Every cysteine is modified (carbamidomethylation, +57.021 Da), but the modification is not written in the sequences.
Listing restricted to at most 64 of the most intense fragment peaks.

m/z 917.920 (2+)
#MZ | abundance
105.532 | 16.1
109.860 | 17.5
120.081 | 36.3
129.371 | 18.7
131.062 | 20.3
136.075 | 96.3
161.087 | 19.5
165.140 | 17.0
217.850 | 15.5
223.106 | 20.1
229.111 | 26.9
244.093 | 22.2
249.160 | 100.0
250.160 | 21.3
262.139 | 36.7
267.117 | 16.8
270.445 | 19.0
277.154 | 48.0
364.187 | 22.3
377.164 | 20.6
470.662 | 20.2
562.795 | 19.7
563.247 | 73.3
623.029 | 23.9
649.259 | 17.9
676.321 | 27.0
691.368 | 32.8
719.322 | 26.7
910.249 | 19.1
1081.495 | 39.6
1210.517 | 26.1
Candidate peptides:
1) IYSFNEGNYALWDDK (99%)
PTMs: none
Molecular formula: C85H115N19O27
Intensity explained: 56%
Backbone bonds with an ion: 7 of 14
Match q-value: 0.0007
Source protein: fructose-bisphosphatase (LOC112285065, A9T230)
Protein positions: 301-315
Organism: Physcomitrium patens
Observed mass: 1833.825 Da
Identified fragments: 120.081 is immonium F; 136.075 is immonium Y; 244.093 is NE internal; 249.160 is a2; 262.139 is y2; 277.154 is b2; 364.187 is b3; 377.164 is y3; 563.247 is y4; 676.321 is y5; 1081.495 is y9

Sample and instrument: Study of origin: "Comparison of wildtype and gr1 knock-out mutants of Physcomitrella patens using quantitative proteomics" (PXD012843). Source species: Physcomitrium patens. Sample details: material: protonema; treatment: high light; time: 1 h; mixed genotypes: wild type background (plastid roGFP2 sensor line) and gr1 knockout. The proteins underwent trypsin digestion. Tandem mass spectra were obtained on Q Exactive by means of HCD fragmentation.